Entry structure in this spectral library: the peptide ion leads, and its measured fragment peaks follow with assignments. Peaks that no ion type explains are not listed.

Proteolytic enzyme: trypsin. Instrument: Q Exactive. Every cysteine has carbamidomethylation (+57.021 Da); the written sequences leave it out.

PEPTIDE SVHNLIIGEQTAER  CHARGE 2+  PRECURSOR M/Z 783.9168
* 159.113, 4 [a2]
* 175.119, 8 [y1]
* 224.115, 1 [int(HN-CO)]
* 228.135, 2 [int(NL)]
* 252.109, 20 [int(HN)]
* 287.135, 1 [y2-NH3]
* 306.156, 19 [b3-H2O]
* 324.167, 27 [b3]
* 341.218, 2 [int(NLI)]
* 351.177, 1 [int(VHN)]
* 365.193, 10 [int(HNL)]
* 375.199, 1 [y3]
* 410.215, 3 [a4]
* 421.184, 1 [b4-NH3]
* 438.210, 26 [b4]
* 476.247, 3 [y4]
* 478.278, 8 [int(HNLI)]
* 523.300, 9 [a5]
* 533.284, 3 [b5-H2O]
* 534.265, 3 [b5-NH3]
* 551.294, 26 [b5]
* 587.281, 2 [y5-NH3]
* 604.305, 12 [y5]
* 636.385, 2 [a6]
* 646.369, 2 [b6-H2O]
* 647.356, 2 [b6-NH3]
* 664.379, 12 [b6]
* 681.861, 2 [y12-H2O^2]
* 733.350, 6 [y6]
* 773.347, 2 [y7-NH3]
* 777.459, 3 [b7]
* 790.369, 63 [y7]
* 885.441, 1 [y8-H2O]
* 886.429, 2 [y8-NH3]
* 903.453, 100 [y8]
* 1016.537, 84 [y9]
* 1112.601, 2 [y10-NH3]
* 1129.622, 58 [y10]
* 1226.639, 11 [y11-NH3]
* 1243.665, 85 [y11]
* 1363.698, 10 [y12-NH3]
* 1380.722, 32 [y12]
* 1566.826, 7 [precursor]
How sure: confident

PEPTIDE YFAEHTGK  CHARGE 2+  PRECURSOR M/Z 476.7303
* 74.061, 9 [immonium T]
* 84.045, 8 [immonium E-H2O]
* 84.081, 30 [immonium K-NH3]
* 102.055, 8 [immonium E]
* 110.072, 27 [immonium H]
* 120.081, 26 [immonium F]
* 129.102, 33 [y1-H2O]
* 130.086, 7 [y1-NH3]
* 136.076, 100 [immonium Y]
* 147.113, 17 [y1]
* 283.144, 38 [a2]
* 305.182, 5 [y3]
* 311.139, 4 [b2]
* 338.147, 9 [int(AEH)]
* 439.196, 3 [int(AEHT)]
* 442.243, 6 [y4]
* 571.286, 4 [y5]
* 624.313, 3 [y6-H2O]
* 642.321, 42 [y6]
* 789.389, 13 [y7]
How sure: confident

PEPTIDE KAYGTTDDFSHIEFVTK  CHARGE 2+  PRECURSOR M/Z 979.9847
* 136.075, 12 [immonium Y]
* 147.113, 12 [y1]
* 200.139, 7 [b2]
* 230.150, 10 [y2-H2O]
* 247.144, 13 [int(FV)]
* 248.160, 30 [y2]
* 345.192, 10 [b3-H2O]
* 347.229, 11 [y3]
* 363.203, 8 [b3]
* 494.296, 19 [y4]
* 623.342, 21 [y5]
* 724.827, 9 [b13-NH3^2]
* 736.422, 11 [y6]
* 737.348, 4 [b7]
* 761.364, 4 [y13-H2O^2]
* 834.357, 3 [b8-H2O]
* 960.515, 12 [y8]
* 999.434, 3 [b9]
* 1068.455, 7 [b10-H2O]
* 1086.471, 27 [b10]
* 1107.579, 8 [y9]
* 1195.539, 12 [a11]
* 1205.524, 28 [b11-H2O]
* 1222.614, 4 [y10]
* 1223.533, 75 [b11]
* 1336.617, 11 [b12]
* 1337.617, 18 [b12+i]
* 1437.673, 10 [a13]
* 1465.658, 100 [b13]
* 1584.727, 15 [a14]
* 1596.748, 12 [y14]
* 1612.728, 32 [b14]
* 1759.822, 9 [y15]
* 1795.830, 9 [b16-NH3]
* 1830.854, 4 [y16]
* 1958.936, 77 [precursor]
How sure: probable

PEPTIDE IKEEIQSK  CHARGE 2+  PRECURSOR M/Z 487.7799
* 84.081, 41 [immonium K-NH3]
* 86.097, 29 [immonium L/I]
* 101.072, 2 [immonium Q]
* 101.108, 2 [immonium K]
* 129.102, 100 [y1-H2O]
* 130.086, 9 [y1-NH3]
* 147.113, 8 [y1]
* 216.135, 1 [y2-H2O]
* 234.146, 8 [y2]
* 242.150, 1 [int(IQ)]
* 242.187, 2 [b2]
* 259.093, 4 [int(EE)]
* 344.193, 6 [y3-H2O]
* 345.177, 5 [y3-NH3]
* 362.204, 5 [y3]
* 475.288, 7 [y4]
* 604.331, 10 [y5]
* 715.361, 11 [y6-H2O]
* 733.372, 54 [y6]
* 844.444, 19 [y7-NH3]
* 861.467, 36 [y7]
* 974.557, 8 [precursor]
How sure: confident

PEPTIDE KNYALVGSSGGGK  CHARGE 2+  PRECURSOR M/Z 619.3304
* 86.097, 6 [immonium L/I]
* 101.108, 12 [a1]
* 129.102, 86 [y1-H2O]
* 130.086, 4 [y1-NH3]
* 136.076, 7 [immonium Y]
* 147.112, 7 [y1]
* 186.123, 3 [y2-H2O]
* 204.134, 8 [y2]
* 226.119, 17 [b2-NH3]
* 243.145, 12 [b2]
* 250.118, 5 [int(NY-CO)]
* 261.156, 11 [y3]
* 278.114, 15 [int(NY)]
* 318.177, 19 [y4]
* 348.192, 4 [int(YAL)]
* 349.151, 19 [int(NYA)]
* 388.197, 8 [b3-H2O]
* 389.183, 8 [b3-NH3]
* 405.209, 27 [y5]
* 449.250, 3 [a4]
* 460.220, 7 [b4-NH3]
* 462.236, 6 [int(NYAL)]
* 477.246, 8 [b4]
* 492.243, 16 [y6]
* 531.252, 8 [y7-H2O]
* 549.263, 100 [y7]
* 573.305, 4 [b5-NH3]
* 590.328, 6 [b5]
* 630.321, 3 [y8-H2O]
* 648.332, 70 [y8]
* 761.415, 60 [y9]
* 832.452, 61 [y10]
* 995.517, 57 [y11]
* 1092.530, 4 [y12-NH3]
* 1109.557, 46 [y12]
How sure: confident